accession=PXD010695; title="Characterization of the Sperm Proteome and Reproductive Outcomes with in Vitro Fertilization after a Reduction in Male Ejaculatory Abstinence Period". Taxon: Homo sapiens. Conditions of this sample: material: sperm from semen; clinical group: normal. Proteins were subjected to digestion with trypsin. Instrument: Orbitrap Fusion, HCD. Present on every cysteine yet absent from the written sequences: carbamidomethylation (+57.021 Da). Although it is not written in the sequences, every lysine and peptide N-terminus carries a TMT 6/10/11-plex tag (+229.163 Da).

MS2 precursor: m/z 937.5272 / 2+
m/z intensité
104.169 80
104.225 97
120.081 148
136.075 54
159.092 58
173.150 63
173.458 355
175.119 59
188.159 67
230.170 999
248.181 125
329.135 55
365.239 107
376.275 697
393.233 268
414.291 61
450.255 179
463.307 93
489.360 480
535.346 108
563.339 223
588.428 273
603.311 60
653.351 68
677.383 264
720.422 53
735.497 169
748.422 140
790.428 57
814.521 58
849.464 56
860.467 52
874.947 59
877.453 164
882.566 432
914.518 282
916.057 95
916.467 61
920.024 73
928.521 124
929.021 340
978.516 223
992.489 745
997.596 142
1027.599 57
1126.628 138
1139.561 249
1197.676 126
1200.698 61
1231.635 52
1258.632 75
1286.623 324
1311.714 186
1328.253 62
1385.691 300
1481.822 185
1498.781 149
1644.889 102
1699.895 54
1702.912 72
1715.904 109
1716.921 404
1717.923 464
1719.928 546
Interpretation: YGLNAEDFFVLK (99%)
Modifications: only the fixed ones | Formula: C84[13C]8H138N16[15N]2O23 | Bonds covered: 11 of 11 | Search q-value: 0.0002 | Protein match: N-acyl-phosphatidylethanolamine-hydrolyzing phospholipase D (NAPEPLD, Q6IQ20) | Species: Homo sapiens | Observed mass: 1873.040 Da
Fragment annotation:
- 230.17: whole tag
- 992.49: b7+
- 376.28: y1+
- 489.36: y2+
- 882.57: y5+
- 929.02: parent-NH3++
- 1286.62: b9+
- 1385.69: b10+
- 588.43: y3+
- 393.23: b1+
- 677.38: b4+
- 1139.56: b8+
- 563.34: b3+
- 1311.71: y9+
- 1481.82: y11+
- 450.26: b2+
- 735.50: y4+
- 877.45: b6+
- 1498.78: b11+
- 120.08: imm. F
- 997.60: y6+
- 748.42: b5+
- 1126.63: y7+
- 1197.68: y8+
- 928.52: parent-H2O++
- 535.35: a3+
- 365.24: a1+
- 1258.63: a9+
- 849.46: a6+
- 136.08: imm. Y
- 720.42: a5+